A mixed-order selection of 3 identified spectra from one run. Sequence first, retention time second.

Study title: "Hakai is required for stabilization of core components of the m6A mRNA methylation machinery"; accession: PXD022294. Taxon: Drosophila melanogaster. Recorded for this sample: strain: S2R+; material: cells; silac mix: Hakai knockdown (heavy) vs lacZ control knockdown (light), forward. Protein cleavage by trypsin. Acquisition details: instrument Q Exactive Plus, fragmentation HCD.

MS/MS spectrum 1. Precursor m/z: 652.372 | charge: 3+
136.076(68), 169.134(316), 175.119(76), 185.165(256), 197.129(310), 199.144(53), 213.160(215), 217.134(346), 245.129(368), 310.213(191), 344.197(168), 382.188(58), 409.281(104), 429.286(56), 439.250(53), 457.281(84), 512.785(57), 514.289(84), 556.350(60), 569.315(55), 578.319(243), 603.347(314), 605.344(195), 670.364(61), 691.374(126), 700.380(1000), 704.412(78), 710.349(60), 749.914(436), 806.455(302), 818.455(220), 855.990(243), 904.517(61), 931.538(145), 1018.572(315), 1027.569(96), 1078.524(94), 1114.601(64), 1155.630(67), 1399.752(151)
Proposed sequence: FPVIVPFHSLNVSMLVR - 99%
Labelled peaks: 700.380 is y12^2; 749.914 is y13^2; 245.129 is b2; 217.134 is a2; 169.134 is int PV-CO; 1018.572 is y9; 603.347 is y16^3; 197.129 is int PV; 806.455 is y14^2; 185.165 is int VI-CO; 855.990 is y15^2; 578.319 is y10^2; 818.455 is y7; 213.160 is int VI; 605.344 is y5; 310.213 is int PVI; 344.197 is b3; 1399.752 is y12; 931.538 is y8; 691.374 is y12-H2O^2; 409.281 is int PVIV; 457.281 is b4; 704.412 is y6; 175.119 is y1; 1155.630 is y10; 904.517 is y16^2; 556.350 is b5; 382.188 is int PFH; 512.785 is b9^2; 429.286 is a4; 569.315 is y10-H2O^2
Retention time: 150.8 min

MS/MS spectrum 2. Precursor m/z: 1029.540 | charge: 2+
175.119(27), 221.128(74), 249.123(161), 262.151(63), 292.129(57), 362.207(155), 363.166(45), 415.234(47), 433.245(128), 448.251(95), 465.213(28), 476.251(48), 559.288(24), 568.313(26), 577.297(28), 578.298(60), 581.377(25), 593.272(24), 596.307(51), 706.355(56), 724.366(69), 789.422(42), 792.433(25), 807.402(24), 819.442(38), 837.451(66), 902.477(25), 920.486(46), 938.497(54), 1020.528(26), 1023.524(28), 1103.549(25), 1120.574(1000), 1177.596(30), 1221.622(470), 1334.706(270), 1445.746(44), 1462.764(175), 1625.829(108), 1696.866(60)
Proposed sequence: TFIAYQLTPSFNNISVSR - 99%
Labelled peaks: 1120.574 is y10; 1221.622 is y11; 1334.706 is y12; 1462.764 is y13; 249.123 is b2; 362.207 is b3; 433.245 is b4; 1625.829 is y14; 448.251 is y4; 221.128 is a2; 724.366 is b6; 837.451 is b7; 262.151 is y2; 1696.866 is y15; 578.298 is b5-H2O; 292.129 is int YQ; 706.355 is b6-H2O; 938.497 is b8; 596.307 is b5; 476.251 is int IAYQ; 415.234 is b4-H2O; 920.486 is b8-H2O; 363.166 is int AYQ; 1445.746 is y13-NH3; 789.422 is y7; 819.442 is b7-H2O; 1023.524 is y9; 175.119 is y1; 1020.528 is parent-H2O^2; 568.313 is a5; 1103.549 is y10-NH3
Retention time: 135.4 min

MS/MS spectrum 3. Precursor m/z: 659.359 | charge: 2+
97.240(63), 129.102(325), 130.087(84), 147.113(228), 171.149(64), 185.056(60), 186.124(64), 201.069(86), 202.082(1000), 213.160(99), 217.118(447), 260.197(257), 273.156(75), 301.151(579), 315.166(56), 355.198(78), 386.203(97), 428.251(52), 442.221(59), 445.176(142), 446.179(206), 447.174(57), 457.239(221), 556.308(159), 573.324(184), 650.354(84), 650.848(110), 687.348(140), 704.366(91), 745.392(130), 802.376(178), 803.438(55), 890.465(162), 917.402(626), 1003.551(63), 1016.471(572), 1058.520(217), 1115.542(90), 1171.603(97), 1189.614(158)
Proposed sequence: KGELSVMPSEIK - 99%
Labelled peaks: 129.102 is y1-H2O; 260.197 is y2; 147.113 is y1; 1058.520 is b10; 573.324 is y5; 890.465 is y8; 1189.614 is y11; 445.176 is int MPSE; 745.392 is b7; 650.848 is parent-NH3^2; 1171.603 is b11; 704.366 is y6; 130.087 is y1-NH3; 650.354 is parent-H2O^2; 186.124 is b2; 1003.551 is y9; 315.166 is b3; 803.438 is y7; 428.251 is b4
Retention time: 64.3 min